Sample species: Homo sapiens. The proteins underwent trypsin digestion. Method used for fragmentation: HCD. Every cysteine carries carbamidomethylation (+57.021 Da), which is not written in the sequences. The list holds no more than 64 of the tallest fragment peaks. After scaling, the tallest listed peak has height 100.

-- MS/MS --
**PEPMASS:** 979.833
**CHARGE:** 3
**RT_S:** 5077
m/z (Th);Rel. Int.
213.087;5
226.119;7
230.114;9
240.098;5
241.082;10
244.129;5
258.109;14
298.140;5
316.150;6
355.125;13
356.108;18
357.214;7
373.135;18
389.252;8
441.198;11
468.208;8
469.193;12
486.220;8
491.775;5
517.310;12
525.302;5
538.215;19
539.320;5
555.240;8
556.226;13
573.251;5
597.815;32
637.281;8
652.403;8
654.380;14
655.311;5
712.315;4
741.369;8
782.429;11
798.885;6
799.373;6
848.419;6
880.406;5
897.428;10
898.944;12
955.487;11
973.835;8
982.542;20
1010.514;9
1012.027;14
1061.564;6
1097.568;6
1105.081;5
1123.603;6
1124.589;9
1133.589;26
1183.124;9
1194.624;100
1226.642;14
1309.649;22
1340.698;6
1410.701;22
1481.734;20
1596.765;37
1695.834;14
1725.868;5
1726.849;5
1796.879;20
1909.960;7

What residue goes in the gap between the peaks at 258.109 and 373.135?
A residue mass of 115.027, that of aspartate (D), matches the observed gap of 115.026.

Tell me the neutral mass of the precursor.
2936.477 Da = 3 × (m/z − 1.00728).

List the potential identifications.
QEDLSVGSVLLTVN[Deamidated]ATDPDSLQHQTIR
Probability correct: 99%

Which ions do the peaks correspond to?
mz,ion
1194.62,y10
1596.77,y14
597.82,y10++
1133.59,y21++
1410.70,y12
1309.65,y11
1796.88,y16
982.54,y8
1481.73,y13
373.14,b3
356.11,b3-NH3
258.11,b2
1226.64,y23++
1695.83,y15
1012.03,y18++
556.23,b5-NH3
355.13,b3-H2O
469.19,b4-NH3
898.94,y16++
517.31,y4
955.49,y17++
782.43,y6
897.43,b9-H2O
241.08,b2-NH3
230.11,a2
1183.12,y22++
1124.59,b11-NH3
1010.51,b10-H2O
973.84,parent-H2O+++
486.22,b4
468.21,b4-H2O
555.24,b5-H2O
741.37,y13++
389.25,y3
357.21,int(LSVG)
1909.96,y17
226.12,int(SVG-H2O)
316.15,int(DLS)
848.42,y15++
1123.60,b11-H2O
1061.56,y19++
798.89,y14++
1340.70,y25++
1097.57,y9
1726.85,b17-NH3
1105.08,y20++
240.10,b2-H2O
1725.87,b17-H2O
573.25,b5
491.78,y8++
244.13,int(SVG)
298.14,int(DLS-H2O)
213.09,int(DP)
712.32,b7-NH3

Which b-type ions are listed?
b2, b3, b4 and b5.

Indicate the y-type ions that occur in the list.
y3, y4, y6, y8, y9, y10, y11, y12, y13, y14, y15, y16, y17, y18, y19, y20, y21, y22, y23 and y25.

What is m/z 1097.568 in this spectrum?
m/z 1097.568 is labelled y9, which refers to the last 9 residues (DSLQHQTIR), charge 1+.

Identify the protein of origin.
Cadherin-13 (CDH13, P55290), residues 487 to 513.